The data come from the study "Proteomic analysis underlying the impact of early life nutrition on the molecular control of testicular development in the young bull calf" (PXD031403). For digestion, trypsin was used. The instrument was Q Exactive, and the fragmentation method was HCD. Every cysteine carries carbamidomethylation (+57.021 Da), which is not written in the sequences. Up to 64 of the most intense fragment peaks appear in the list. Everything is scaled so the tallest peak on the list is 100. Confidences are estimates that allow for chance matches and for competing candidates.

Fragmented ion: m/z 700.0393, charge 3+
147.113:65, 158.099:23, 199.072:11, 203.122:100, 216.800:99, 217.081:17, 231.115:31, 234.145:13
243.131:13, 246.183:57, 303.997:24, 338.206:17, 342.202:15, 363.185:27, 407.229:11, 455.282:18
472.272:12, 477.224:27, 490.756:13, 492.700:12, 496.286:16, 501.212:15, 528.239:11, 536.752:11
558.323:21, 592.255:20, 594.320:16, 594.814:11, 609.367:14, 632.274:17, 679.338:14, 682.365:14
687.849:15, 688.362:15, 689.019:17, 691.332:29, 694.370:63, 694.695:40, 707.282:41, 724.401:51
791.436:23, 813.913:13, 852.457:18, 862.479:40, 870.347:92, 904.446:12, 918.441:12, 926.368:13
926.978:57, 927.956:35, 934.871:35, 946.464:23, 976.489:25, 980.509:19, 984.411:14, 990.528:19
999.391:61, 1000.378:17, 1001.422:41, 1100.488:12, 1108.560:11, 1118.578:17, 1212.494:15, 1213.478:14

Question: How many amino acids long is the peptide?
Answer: A total of 17 residues.

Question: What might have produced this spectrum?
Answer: RPLEIDQQQQAYRPEVK (confident)

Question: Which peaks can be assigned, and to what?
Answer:
147.113  y1
246.183  y2
472.272  y4
791.436  y6
862.479  y7
990.528  y8
1118.578  y9
687.849  y11(2+)
496.286  b4
609.367  b5
724.401  b6
852.457  b7
980.509  b8
490.756  b8(2+)
1108.560  b9
813.913  b13(2+)
926.978  b15(2+)
976.489  b16(2+)
679.338  y11-NH3(2+)
918.441  b15-NH3(2+)
694.370  precursor-NH3(3+)
Likely also present: MVNNGHSFNVEYDDSQDK, 3+, precursor 700.30. Ions: b2 231.115, y4 477.224, y5 592.255, y6 707.282, b9 1001.422, b10 1100.488, y10 1212.494